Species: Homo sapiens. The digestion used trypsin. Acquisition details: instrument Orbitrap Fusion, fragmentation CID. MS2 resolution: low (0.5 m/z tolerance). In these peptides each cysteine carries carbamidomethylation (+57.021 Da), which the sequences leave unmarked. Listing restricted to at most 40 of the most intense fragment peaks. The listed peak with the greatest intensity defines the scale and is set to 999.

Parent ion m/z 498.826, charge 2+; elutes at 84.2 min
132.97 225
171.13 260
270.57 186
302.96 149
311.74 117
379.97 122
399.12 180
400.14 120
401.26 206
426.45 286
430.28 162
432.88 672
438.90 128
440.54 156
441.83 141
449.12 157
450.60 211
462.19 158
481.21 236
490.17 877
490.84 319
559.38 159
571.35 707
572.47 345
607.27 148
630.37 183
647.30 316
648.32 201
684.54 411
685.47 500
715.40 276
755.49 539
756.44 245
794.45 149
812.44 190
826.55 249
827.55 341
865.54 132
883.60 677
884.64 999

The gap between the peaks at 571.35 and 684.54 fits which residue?
Observed 113.19, residue mass 113.08, matched to leucine or isoleucine (L/I).

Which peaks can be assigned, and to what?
{"571.35": "y5", "684.54": "y6", "755.49": "y7", "826.55": "y8", "883.60": "y9", "171.13": "b2", "865.54": "y9-H2O", "490.17": "p-H2O^2+", "572.47": "y5 13C", "756.44": "y7 13C"}

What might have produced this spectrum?
LGAALPLLTK
Confidence: 0.99

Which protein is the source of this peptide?
Myb-binding protein 1A (MYBBP1A, Q9BQG0), residues 309 to 318.

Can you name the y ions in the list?
y5, y6, y7, y8 and y9.

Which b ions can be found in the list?
b2.

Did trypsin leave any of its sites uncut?
The peptide contains none.